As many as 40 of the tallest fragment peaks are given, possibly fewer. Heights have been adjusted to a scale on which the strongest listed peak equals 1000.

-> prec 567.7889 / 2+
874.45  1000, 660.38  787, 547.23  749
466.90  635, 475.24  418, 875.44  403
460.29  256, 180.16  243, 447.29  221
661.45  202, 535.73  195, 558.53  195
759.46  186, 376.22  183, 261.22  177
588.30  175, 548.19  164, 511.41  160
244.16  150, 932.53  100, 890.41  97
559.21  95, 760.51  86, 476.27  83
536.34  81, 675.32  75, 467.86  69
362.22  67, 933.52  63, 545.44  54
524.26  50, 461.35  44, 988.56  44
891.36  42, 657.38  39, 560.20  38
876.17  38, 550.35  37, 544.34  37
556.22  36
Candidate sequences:
1. LM[+15.9949]DVISPTDK (confidence 99%)
Modifications: oxidation on M2 | Monoisotopic mass: 1133.5638 Da | Precursor error: -0.5 ppm | Explained intensity: 72% | Observed mass: 1133.563 Da
Ions assigned: 874.45 [y8+], 660.38 [y6+], 547.23 [y5+], 475.24 [b4+], 875.44 [y8+ isotope], 460.29 [y4+], 447.29 [a4+], 661.45 [y6+ isotope], 759.46 [y7+], 376.22 [b3+], 261.22 [b2+], 588.30 [b5+], 548.19 [y5+ isotope], 511.41 [y9++], 244.16 [y2-H2O+ or b2-NH3+], 760.51 [y7+ isotope], 476.27 [b4+ isotope], 675.32 [b6+], 461.35 [y4+ isotope], 988.56 [b9+], 657.38 [b6-H2O+]

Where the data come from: Digested with trypsin. Fragment masses are of low resolution, good to about 0.5 m/z.